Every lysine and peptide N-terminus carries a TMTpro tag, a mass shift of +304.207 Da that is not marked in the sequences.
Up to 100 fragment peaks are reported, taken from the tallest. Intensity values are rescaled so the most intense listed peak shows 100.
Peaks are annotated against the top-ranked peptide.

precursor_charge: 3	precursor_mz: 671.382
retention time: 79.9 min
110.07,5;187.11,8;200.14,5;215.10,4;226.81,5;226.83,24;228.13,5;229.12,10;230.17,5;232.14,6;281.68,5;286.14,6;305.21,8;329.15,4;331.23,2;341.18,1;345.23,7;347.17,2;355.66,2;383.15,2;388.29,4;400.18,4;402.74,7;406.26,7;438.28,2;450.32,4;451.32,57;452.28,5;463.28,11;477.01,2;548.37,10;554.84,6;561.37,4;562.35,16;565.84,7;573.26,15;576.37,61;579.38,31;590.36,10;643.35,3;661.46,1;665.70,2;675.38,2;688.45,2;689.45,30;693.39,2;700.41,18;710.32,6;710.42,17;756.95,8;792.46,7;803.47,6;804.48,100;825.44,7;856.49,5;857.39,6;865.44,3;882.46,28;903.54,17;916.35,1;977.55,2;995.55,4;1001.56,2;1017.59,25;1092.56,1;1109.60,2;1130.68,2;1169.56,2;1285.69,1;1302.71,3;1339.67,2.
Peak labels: 187.11 (internal-DV-CO); 200.14 (internal-NL-CO); 215.10 (internal-DV); 228.13 (internal-NL); 229.12 (internal-ID); 281.68 (y2-NH3 2+); 286.14 (internal-LGD); 305.21 (tag ion); 329.15 (internal-DVN); 400.18 (internal-NLGD); 406.26 (b1); 451.32 (y1); 463.28 (b2); 548.37 (a3); 561.37 (y2-H2O); 562.35 (y2-NH3); 576.37 (b3); 579.38 (y2); 661.46 (a4); 665.70 (parent-NH3 3+); 689.45 (b4); 693.39 (y3-NH3); 710.42 (y3); 804.48 (b5); 825.44 (y4); 865.44 (y5-NH3); 882.46 (y5); 903.54 (b6); 995.55 (y6); 1017.59 (b7); 1092.56 (y7-NH3); 1109.60 (y7); 1130.68 (b8); 1285.69 (b10-NH3); 1302.71 (b10)
Plausible peptides:
  TGLIDVNLGDMQK | near certain, 99%
Formula: C75[13C]14H152N18[15N]4O27S; Intensity explained: 72%; Cleavages seen: 12 of 12; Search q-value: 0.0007; Precursor neutral mass: 2011.124 Da; Peptide ends: one end was not made by the enzyme

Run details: The digest was prepared with trypsin. The instrument used was Orbitrap Fusion Lumos.